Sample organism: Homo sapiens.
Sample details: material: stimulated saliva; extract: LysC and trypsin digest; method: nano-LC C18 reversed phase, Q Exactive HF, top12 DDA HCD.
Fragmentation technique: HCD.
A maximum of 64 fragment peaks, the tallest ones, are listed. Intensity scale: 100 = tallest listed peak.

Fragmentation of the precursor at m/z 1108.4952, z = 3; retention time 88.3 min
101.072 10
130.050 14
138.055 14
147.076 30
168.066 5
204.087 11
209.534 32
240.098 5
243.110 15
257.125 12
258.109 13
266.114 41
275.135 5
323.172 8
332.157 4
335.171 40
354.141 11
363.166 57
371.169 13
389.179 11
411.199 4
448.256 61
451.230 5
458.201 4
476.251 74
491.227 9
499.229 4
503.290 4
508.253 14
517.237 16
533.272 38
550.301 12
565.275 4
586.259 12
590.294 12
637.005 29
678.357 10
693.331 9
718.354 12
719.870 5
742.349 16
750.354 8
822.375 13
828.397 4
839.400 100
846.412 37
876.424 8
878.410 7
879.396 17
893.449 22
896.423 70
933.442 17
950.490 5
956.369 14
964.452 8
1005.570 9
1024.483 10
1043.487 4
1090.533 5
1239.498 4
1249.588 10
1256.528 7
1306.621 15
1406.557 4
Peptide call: (pyro)-QGPPLGGQQSQPSAGDGNQDDGPQQGPPQQGGQQ, almost certain
Backbone bonds with an ion: 19 of 33
Residues the ladder does not order: Q1-P3, Q11-D21, P23-Q24, P28-Q29
Assigned peaks:
Q immonium: 101.072
y1-NH3: 130.050
y1: 147.076
internal NQ: 243.110
y2-H2O: 257.125
y2-NH3: 258.109
b3: 266.114
y2: 275.135
internal PPQ: 323.172
y3: 332.157
a4: 335.171
b4: 363.166
y4-H2O: 371.169
y4: 389.179
internal GPQQ: 411.199
a5: 448.256
internal PPQQ: 451.230
b5: 476.251
internal PQQGP: 508.253
y5: 517.237
b6: 533.272
internal PPLGGQ: 550.301
internal PPQQGG: 565.275
b7: 590.294
b8: 718.354
y7: 742.349
y8-NH3: 822.375
b9-H2O: 828.397
y8: 839.400
b9: 846.412
y9-NH3: 879.396
y9: 896.423
b10: 933.442
y10: 1024.483
b11-H2O: 1043.487
y12: 1249.588
y13: 1306.621